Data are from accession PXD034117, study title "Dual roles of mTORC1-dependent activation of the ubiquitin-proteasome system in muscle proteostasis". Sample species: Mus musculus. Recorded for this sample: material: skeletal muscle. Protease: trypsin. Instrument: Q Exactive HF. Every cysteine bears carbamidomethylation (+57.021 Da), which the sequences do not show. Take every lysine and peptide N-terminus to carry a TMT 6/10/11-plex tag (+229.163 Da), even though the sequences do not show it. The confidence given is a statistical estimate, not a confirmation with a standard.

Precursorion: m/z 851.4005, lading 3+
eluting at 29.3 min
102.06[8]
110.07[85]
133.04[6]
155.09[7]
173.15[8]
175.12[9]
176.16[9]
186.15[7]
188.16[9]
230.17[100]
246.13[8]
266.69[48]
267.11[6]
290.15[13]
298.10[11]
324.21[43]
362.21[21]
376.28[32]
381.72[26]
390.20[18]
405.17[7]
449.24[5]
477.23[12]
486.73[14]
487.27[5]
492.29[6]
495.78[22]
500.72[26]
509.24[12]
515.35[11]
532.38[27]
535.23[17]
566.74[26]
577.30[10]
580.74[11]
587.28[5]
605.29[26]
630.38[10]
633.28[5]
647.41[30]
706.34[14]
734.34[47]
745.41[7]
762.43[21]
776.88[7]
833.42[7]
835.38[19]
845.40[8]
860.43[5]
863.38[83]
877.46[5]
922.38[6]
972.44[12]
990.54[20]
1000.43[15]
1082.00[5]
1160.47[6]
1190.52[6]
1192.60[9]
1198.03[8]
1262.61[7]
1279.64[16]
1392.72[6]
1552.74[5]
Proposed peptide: CSQEEHCLSSDLDDDRK [confident]
Mods: only the fixed ones
Molecular formula: C96[13C]8H168N28[15N]2O40S2
Error: +4.4 ppm
Matched intensity: 83%
Backbone bonds with an ion: 15 of 16
Protein match: LIM and cysteine-rich domains protein 1 (Lmcd1, Q8VEE1)
Protein's organism: Mus musculus
Precursor neutral mass: 2551.180 Da
What each peak is:
- imm(E), 102.06
- imm(H), 110.07
- imm(C(cam)), 133.04
- cleaved tag, 230.17
- y2^2, 266.69
- internal EH, 267.11
- internal HC, 298.10
- y3^2, 324.21
- a1, 362.21
- y1, 376.28
- y4^2, 381.72
- b1, 390.20
- a2, 449.24
- b2, 477.23
- y6^2, 495.78
- b6^2, 500.72
- y2-NH3, 515.35
- y2, 532.38
- a3, 577.30
- b7^2, 580.74
- b3-H2O, 587.28
- b3, 605.29
- y3-NH3, 630.38
- y3, 647.41
- a4, 706.34
- b4, 734.34
- y4-NH3, 745.41
- y4, 762.43
- y11^2, 776.88
- a5, 835.38
- y12^2, 845.40
- y5-NH3, 860.43
- b5, 863.38
- y5, 877.46
- a6, 972.44
- y6, 990.54
- b6, 1000.43
- y16^2, 1082.00
- b7, 1160.47
- y8, 1192.60
- y9-NH3, 1262.61
- y9, 1279.64
- y10, 1392.72
- y11, 1552.74